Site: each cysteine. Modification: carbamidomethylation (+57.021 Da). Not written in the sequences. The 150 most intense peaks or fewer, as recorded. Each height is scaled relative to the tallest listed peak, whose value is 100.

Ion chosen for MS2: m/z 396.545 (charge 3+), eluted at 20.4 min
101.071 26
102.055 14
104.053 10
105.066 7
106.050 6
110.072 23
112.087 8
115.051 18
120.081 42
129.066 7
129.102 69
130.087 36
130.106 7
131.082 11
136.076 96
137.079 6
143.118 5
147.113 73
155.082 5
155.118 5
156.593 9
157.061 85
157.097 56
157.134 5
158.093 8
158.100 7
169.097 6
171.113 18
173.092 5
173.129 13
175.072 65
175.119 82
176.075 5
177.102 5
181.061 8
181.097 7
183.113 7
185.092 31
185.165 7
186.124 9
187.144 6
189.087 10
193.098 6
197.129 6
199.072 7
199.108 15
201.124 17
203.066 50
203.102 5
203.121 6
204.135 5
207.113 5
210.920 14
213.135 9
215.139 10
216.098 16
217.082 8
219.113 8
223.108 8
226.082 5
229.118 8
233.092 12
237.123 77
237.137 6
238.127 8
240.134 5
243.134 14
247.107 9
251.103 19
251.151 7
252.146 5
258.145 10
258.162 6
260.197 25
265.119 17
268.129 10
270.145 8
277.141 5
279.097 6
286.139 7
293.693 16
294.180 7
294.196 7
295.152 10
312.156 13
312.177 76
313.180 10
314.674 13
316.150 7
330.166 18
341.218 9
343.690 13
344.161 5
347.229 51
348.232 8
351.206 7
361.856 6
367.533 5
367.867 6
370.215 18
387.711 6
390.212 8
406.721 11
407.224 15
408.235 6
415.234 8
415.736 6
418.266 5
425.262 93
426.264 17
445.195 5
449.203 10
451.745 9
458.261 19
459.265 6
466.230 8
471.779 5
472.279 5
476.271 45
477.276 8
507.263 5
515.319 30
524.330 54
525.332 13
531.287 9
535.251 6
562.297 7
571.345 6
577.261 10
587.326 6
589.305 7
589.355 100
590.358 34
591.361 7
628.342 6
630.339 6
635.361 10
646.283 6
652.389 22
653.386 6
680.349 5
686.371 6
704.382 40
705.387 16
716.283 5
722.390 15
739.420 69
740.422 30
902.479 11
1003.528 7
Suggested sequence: SPTYSQVIHR
Certainty: 99%
PTMs: none
Calculated monoisotopic mass: 1186.6095 Da
Bond coverage: 9 of 9
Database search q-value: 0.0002
Neutral mass: 1186.613 Da
Matched peaks: 136.076 (Imm-Y), 425.262 (y3+), 175.119 (y1+), 312.177 (y2+), 739.420 (y6+), 157.097 (a2+), 524.330 (y4+), 185.092 (b2+), 740.422 (y6+ 13C), 101.071 (Imm-Q), 110.072 (Imm-H), 652.389 (y5+), 370.215 (y6++), 426.264 (y3+ 13C), 722.390 (y6-NH3+), 525.332 (y4+ 13C), 902.479 (y7+), 449.203 (b4+), 295.152 (y2-NH3+), 635.361 (y5-NH3+), 268.129 (b3-H2O+), 313.180 (y2+ 13C), 577.261 (int PTYSQ), 258.145 (a3+), 156.593 (y2++), 451.745 (y7++), 341.218 (int QVI), 213.135 (y3++), 112.087 (Imm-R-NH3), 158.093 (y1-NH3+), 158.100 (a2+ 13C), 286.139 (b3+), 1003.528 (y8+), 653.386 (y5+ 13C), 408.235 (y3-NH3+), 367.867 (y9+++ 13C), 137.079 (Imm-Y 13C), 646.283 (b6-H2O+), 367.533 (y9+++)
Probably mixed in: SDLESLK (2+, m/z 396.21): 147.113 (y1+), 203.066 (b2+), 260.197 (y2+), 316.150 (b3+), 347.229 (y3+), 445.195 (b4+), 476.271 (y4+), 589.355 (y5+), 704.382 (y6+)

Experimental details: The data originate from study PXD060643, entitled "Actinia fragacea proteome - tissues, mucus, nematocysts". Derived from Actinia fragacea. Sample conditions: extract: SDT buffer protein extract, trypsin digest. Proteins were subjected to digestion with trypsin. Fragmentation by HCD; spectra measured on Q Exactive HF.